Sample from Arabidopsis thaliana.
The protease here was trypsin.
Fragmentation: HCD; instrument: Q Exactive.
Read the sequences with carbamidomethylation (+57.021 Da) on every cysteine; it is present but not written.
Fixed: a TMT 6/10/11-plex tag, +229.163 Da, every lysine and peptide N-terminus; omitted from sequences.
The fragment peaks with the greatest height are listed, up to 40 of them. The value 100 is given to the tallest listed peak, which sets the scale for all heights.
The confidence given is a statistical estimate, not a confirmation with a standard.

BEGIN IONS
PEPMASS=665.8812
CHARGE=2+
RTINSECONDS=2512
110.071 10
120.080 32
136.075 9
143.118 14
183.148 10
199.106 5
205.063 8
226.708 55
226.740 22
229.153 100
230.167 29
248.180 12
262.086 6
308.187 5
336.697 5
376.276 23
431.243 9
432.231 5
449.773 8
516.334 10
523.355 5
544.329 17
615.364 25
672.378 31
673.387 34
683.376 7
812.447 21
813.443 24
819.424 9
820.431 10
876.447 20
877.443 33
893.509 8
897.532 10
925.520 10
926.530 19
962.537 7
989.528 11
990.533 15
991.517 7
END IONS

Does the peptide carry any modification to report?
Yes, record oxidation on M6.

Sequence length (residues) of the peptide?
The peptide is 11 residues long.

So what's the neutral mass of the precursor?
Computed: 1329.748 Da. Method: (m/z − 1.00728) × 2.

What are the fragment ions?
229.15 = y_2, 672.38 = b_5, 230.17 = tag ion, 615.36 = b_4, 812.45 = b_7-CH4SO, 876.45 = b_7, 544.33 = b_3, 989.53 = b_8, 516.33 = a_3, 925.52 = b_8-CH4SO, 431.24 = b_2, 819.42 = b_6, 262.09 = internal-GM[Oxidation]G

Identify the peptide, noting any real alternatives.
SNLAGM[Oxidation]GIIPL (confidence 0.99)

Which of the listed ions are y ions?
y2.

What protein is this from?
Aconitate hydratase 2, mitochondrial (ACO2, Q94A28), residues 908 to 918; the same sequence is also encoded elsewhere (other genes: 2).

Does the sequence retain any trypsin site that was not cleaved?
Zero missed sites.